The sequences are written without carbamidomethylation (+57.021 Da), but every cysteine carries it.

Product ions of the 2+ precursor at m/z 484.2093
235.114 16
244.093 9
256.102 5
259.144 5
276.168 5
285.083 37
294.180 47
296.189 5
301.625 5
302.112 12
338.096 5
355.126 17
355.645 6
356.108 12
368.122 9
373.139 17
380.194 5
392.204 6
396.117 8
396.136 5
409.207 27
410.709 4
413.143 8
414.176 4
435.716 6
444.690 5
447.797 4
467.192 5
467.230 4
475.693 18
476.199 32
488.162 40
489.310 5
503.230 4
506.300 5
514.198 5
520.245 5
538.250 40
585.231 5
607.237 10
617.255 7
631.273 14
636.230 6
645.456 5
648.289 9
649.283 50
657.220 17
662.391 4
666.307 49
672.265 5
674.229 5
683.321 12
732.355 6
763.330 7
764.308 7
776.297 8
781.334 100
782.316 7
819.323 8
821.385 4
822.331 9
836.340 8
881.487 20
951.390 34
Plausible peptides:
1. WDQEDFK [99%]
Mods: none
Elemental formula: C44H58N10O15
Matched intensity: 48%
Bonds covered: 5 of 6
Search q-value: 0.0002
Protein match: Spermidine/putrescine import ATP-binding protein PotA (potA, A0A0H3CCT0)
Protein positions: 356-362
Measured neutral mass: 966.404 Da
Annotation:
244.093 → int DQ
276.168 → y2-H2O
294.180 → y2
302.112 → b2
409.207 → y3
413.143 → b3-NH3
475.693 → parent-NH3 2+
488.162 → int DQED
538.250 → y4
649.283 → y5-NH3
666.307 → y5
763.330 → y6-H2O
764.308 → y6-NH3
781.334 → y6

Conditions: In terms of species, the sample is from Caulobacter vibrioides NA1000. The sample: strain: NA1000; material: whole cells. The peptides come from proteins digested with trypsin. Analysis was carried out on timsTOF Pro.